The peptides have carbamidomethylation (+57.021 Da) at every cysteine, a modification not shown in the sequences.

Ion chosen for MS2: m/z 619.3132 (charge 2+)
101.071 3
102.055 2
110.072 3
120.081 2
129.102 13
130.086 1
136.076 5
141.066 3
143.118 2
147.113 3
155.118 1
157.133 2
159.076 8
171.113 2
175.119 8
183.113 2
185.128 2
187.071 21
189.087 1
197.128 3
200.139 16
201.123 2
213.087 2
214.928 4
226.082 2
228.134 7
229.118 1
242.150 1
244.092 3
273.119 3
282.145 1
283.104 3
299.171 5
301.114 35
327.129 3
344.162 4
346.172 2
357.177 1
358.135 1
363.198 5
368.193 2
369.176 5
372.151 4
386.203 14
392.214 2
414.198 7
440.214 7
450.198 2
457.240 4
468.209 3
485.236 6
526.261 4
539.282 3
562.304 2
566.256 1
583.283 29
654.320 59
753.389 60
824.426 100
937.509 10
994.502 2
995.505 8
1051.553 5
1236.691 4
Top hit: GENIAVAGYSTR (prob. 0.99)
Calculated mass: 1236.6099 Da; Precursor error: +1.6 ppm; Bonds covered: 9 of 11; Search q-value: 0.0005; Protein match: Dehydrogenase/reductase SDR family member 2, mitochondrial (DHRS2, Q13268); Protein positions: 268-279; Organism: Homo sapiens; Cleavage: one end was not made by the enzyme
Matched peaks: 102.06 [imm. E], 136.08 [imm. Y], 143.12 [internal-AV-CO], 157.13 [internal-IA-CO], 159.08 [a2], 171.11 [internal-AV], 175.12 [y1], 185.13 [internal-IA], 187.07 [b2], 189.09 [internal-ST], 200.14 [internal-NI-CO], 226.08 [internal-EN-H2O], 228.13 [internal-NI], 242.15 [internal-AVA], 244.09 [internal-EN], 273.12 [a3], 283.10 [b3-H2O], 299.17 [internal-NIA], 301.11 [b3], 346.17 [y3-NH3], 357.18 [internal-ENI], 363.20 [y3], 368.19 [y7-H2O^2+], 386.20 [a4], 414.20 [b4], 457.24 [a5], 468.21 [b5-NH3], 485.24 [b5], 526.26 [y4], 566.26 [y5-NH3], 583.28 [y5], 654.32 [y6], 753.39 [y7], 824.43 [y8], 937.51 [y9], 1051.55 [y10]

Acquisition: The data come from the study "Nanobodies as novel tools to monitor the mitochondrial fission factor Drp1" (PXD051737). The sample under study is from Homo sapiens. The sample: strain: U2OS; material: cell lysate pull-down (bound fraction); extract: nanotrap immunoprecipitation. The proteins were cleaved with trypsin. Which instrument? Q Exactive HF. Fragment m/z values are singly charged equivalents where a charge could be assigned, and as recorded otherwise.